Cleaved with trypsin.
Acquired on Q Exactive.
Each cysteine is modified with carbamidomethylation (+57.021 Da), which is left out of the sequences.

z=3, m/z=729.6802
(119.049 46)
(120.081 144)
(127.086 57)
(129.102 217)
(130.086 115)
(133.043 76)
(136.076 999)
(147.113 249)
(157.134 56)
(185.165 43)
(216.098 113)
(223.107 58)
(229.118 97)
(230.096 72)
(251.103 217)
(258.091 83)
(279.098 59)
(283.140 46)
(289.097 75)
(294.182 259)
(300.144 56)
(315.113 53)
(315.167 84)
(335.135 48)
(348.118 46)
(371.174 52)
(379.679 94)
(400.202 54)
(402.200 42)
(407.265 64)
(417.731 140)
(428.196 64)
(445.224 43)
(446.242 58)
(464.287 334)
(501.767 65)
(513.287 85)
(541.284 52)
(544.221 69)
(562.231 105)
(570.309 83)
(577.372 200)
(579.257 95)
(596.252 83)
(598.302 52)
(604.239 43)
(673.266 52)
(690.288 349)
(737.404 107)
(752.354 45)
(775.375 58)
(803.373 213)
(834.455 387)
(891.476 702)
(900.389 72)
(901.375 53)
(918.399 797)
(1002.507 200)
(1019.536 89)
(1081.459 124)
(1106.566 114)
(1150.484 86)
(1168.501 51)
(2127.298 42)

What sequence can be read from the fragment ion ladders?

Neutral precursor mass: 2186.019 Da, from m/z 729.6802 at charge 3+.

Here is the y series, read from the C-terminus and starting from water plus a proton (19.018):
y1 147.113: +128.095 = K
y2 294.182: +147.069 = F
y3 407.265: +113.083 = L/I
y4 464.287: +57.022 = G
y5 577.372: +113.085 = L/I
y6 737.404: +160.032 = C(+57.02)
y7 834.455: +97.051 = P
y8 891.476: +57.021 = G
y9 1019.536: +128.060 = Q
y10 1106.566: +87.030 = S
The whole peptide (MH+) lies 1080.46 above the last y ion, matching a gap, left open

The b-ion series, read from the N-terminus, with a start of 1.007 (one proton):
b(n) 315.167: +314.160 = possibly K + W
b(n) 402.200: +87.033 = S
b(n) 562.231: +160.031 = C(+57.02)
b(n) 690.288: +128.057 = Q
b(n) 803.373: +113.085 = L/I
b(n) 918.399: +115.026 = D
b(n) 1081.459: +163.060 = Y
b(n) 1168.501: +87.042 = S

From these steps alone: {314.160}SCQLDYSQGPCLGLFK. I and L are not distinguished.

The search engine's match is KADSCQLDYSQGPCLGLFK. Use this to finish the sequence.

KAD weighs 314.159, for the gap of 314.160.
Calculated mass 2186.014 Da; observed 2186.019 Da.

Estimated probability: 0.99
What each peak is: 120.081: Imm-F; 129.102: y1-H2O; 130.086: y1-NH3; 133.043: Imm-C(cam); 136.076: Imm-Y; 147.113: y1; 216.098: internal SQ; 223.107: internal YS-CO; 229.118: internal LD; 230.096: internal PC-CO; 251.103: internal YS; 258.091: internal PC; 279.098: internal DY; 283.140: internal QGP; 289.097: internal CQ; 294.182: y2; 315.113: internal GPC; 315.167: b3; 371.174: internal PCL; 402.200: b4; 407.265: y3; 417.731: y7++; 428.196: internal GPCL; 446.242: y8++; 464.287: y4; 541.284: internal PCLGL; 544.221: b5-H2O; 562.231: b5; 577.372: y5; 673.266: b6-NH3; 690.288: b6; 737.404: y6; 775.375: a7; 803.373: b7; 834.455: y7; 891.476: y8; 900.389: b8-H2O; 901.375: b8-NH3; 918.399: b8; 1002.507: y9-NH3; 1019.536: y9; 1081.459: b9; 1106.566: y10; 1150.484: b10-H2O; 1168.501: b10